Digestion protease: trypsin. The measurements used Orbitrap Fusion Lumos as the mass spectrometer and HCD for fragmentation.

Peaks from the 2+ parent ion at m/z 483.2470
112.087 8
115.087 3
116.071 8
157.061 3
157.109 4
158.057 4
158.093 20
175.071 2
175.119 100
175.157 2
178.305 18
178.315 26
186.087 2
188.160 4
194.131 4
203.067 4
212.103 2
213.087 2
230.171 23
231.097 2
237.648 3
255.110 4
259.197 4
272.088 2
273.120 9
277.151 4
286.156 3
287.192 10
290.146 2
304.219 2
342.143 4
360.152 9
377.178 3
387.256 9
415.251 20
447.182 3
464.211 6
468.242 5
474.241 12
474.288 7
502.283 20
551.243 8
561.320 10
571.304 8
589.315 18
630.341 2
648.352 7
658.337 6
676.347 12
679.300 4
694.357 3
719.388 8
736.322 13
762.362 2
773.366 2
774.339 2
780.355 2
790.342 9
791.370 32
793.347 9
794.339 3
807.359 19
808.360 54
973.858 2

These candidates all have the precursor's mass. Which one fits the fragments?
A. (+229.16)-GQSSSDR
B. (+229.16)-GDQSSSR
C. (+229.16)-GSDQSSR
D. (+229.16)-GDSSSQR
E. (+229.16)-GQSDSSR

A
Tally of matched b and y ions: 12 for A, 4 for B, 4 for C, 4 for D and 8 for E.

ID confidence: confident, 99%
Fragment matches: y1 175.119, y2 290.146, y3 377.178, y4 464.211, y5 551.243, y6 679.300, b1 287.192, b2 415.251, b3 502.283, b4 589.315, b5 676.347, b6 791.370, y1-H2O 157.109, y1-NH3 158.093, y2-NH3 273.120, y3-NH3 360.152, y4-NH3 447.182, b4-H2O 571.304, b5-H2O 658.337, b6-H2O 773.366, a1 259.197, a2 387.256, a3 474.288, a4 561.320, a5 648.352, precursor-H2O++ 474.241, internal-SS-H2O 157.061, internal-SS 175.071, internal-SD 203.067, immonium R-NH3 112.087, whole tag 230.171